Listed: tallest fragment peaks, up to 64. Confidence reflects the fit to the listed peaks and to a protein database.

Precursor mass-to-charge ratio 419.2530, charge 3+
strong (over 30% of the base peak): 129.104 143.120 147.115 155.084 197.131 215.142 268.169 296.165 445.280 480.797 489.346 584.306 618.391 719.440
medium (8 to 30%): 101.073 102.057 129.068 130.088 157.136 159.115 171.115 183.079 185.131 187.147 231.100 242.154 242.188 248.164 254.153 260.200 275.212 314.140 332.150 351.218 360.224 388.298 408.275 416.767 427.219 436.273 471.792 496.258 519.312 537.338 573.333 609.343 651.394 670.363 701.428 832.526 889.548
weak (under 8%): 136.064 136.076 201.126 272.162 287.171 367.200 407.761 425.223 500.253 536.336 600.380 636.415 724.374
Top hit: (pyro)-EAIAGLTETLKK - 75%
Observed mass: 1254.737 Da
Assignments: 147.115: y1 | 275.212: y2 | 388.298: y3 | 489.346: y4 | 618.391: y5 | 719.440: y6 | 360.224: y6^2+ | 832.526: y7 | 416.767: y7^2+ | 889.548: y8 | 445.280: y8^2+ | 480.797: y9^2+ | 537.338: y10^2+ | 183.079: b2 | 296.165: b3 | 367.200: b4 | 129.104: y1-H2O | 130.088: y1-NH3 | 600.380: y5-H2O | 701.428: y6-H2O | 351.218: y6-H2O^2+ | 407.761: y7-H2O^2+ | 436.273: y8-H2O^2+ | 471.792: y9-H2O^2+ | 155.084: a2 | 268.169: a3 | 101.073: internal-AG-CO | 129.068: internal-AG | 143.120: internal-GL-CO | 157.136: internal-AI-CO | 171.115: internal-GL | 185.131: internal-AI | 187.147: internal-LT-CO | 197.131: internal-LT-H2O | 215.142: internal-LT | 231.100: internal-TE | 242.154: internal-IAG | 242.188: internal-LK | 254.153: internal-GLT-H2O | 272.162: internal-GLT | 314.140: internal-TET-H2O | 332.150: internal-TET | 102.057: E immonium

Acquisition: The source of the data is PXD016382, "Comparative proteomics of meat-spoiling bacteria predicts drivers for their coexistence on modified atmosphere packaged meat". Experimental condition: material: bacterial cells; medium: meat simulation medium; time: exponential growth phase. Enzyme: trypsin. Instrument used: Q Exactive HF-X. Fragmentation used: HCD.